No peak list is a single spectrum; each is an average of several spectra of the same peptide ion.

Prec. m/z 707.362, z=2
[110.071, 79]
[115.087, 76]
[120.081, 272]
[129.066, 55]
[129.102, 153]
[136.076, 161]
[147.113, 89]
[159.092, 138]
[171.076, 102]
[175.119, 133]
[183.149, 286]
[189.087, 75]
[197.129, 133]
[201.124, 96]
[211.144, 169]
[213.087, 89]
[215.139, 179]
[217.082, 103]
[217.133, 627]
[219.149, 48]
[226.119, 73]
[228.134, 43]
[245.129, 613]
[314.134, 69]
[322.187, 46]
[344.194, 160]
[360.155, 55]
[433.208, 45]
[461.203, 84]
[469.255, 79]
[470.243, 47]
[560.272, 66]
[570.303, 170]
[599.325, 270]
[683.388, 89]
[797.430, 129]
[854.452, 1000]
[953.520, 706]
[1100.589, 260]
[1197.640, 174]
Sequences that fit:
1. TDPFVGNLTFFR: very strong, 99%
Modified residues: none; Molecular formula: C67H96N16O18; Source protein: Elongation factor G (fusA, P0A6M8); Species: Escherichia coli
Peak annotations: 175.119 (y1+ +R), 322.187 (y2+ +F), 469.255 (y3+ +F), 570.303 (y4+ +T), 683.388 (y5+ +L), 797.430 (y6+ +N), 854.452 (y7+ +G), 953.520 (y8+ +V), 1100.589 (y9+ +F), 1197.640 (y10+ +P), 599.325 (y10++), 217.082 (b2+ +TD), 314.134 (b3+ +P), 461.203 (b4+ +F), 560.272 (b5+ +V), 189.087 (a2+), 433.208 (a4+), 197.129 (int. LT-H2O), 213.087 (int. DP), 215.139 (int. LT), 217.133 (int. PF-CO), 228.134 (int. NL), 245.129 (int. PF), 344.194 (int. PFV), 360.155 (int. DPF), 120.081 (imm F)

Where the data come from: The origin of the sample is Escherichia coli. Peptide fragmentation: HCD.